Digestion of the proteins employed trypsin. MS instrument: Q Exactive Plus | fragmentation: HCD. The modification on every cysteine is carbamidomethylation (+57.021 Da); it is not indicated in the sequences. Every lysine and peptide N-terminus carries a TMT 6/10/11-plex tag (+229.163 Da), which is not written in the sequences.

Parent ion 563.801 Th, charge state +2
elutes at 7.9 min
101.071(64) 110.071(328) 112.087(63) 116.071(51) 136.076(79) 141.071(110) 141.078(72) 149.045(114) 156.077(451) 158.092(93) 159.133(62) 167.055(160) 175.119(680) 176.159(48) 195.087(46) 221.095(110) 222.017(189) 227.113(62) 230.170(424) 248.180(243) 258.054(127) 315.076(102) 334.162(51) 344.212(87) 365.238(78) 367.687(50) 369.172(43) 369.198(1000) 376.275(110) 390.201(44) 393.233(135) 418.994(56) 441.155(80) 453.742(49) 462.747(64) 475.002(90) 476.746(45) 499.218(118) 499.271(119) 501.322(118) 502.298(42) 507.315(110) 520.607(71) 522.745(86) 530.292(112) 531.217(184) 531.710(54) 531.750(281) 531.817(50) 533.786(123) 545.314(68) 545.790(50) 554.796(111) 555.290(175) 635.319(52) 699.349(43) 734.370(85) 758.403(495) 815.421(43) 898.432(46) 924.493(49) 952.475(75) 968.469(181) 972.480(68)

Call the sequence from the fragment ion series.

The precursor appears at m/z 563.801 with charge 2+; its neutral mass is 1125.587 Da.

The y series is read from the C-terminus and starts from water plus a proton (19.018):
y1 175.119: +156.101 = R
y3 369.198: +194.079 = maybe G + H; order not shown
y? 734.370: +365.172 = a stretch of undetermined residues
Delta (MH+ - last y): 392.22 = Y with the terminal +229.16

Here is the b series, read from the N-terminus and starting from a proton (1.007):
b1 393.233: +392.226 = Y with the terminal +229.16
b2 530.292: +137.059 = H
b4 758.403: +228.111 = maybe D + L/I, or E + V, or M + P; order not shown
b5 815.421: +57.018 = G
b6 952.475: +137.054 = H
Final b -> MH+ less water: 156.11 = R

Reading, N- to C-terminus: YH<gap 228.111>GHR (unresolved stretches are given as masses).

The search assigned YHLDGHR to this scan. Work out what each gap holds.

LD weighs 228.111, for the gap of 228.111.
Calculated mass 1125.588 Da; observed 1125.587 Da.

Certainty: 0.90
Ion assignments: 110.071: Imm-H, 112.087: Imm-R-NH3, 136.076: Imm-Y, 158.092: y1-NH3, 175.119: y1, 195.087: internal-GH, 230.170: whole tag, 365.238: a1, 367.687: y6^2+, 369.198: y3, 393.233: b1, 476.746: b6^2+, 502.298: a2, 530.292: b2, 554.796: precursor-H2O^2+, 555.290: precursor-NH3^2+, 734.370: y6, 758.403: b4, 815.421: b5, 924.493: a6, 952.475: b6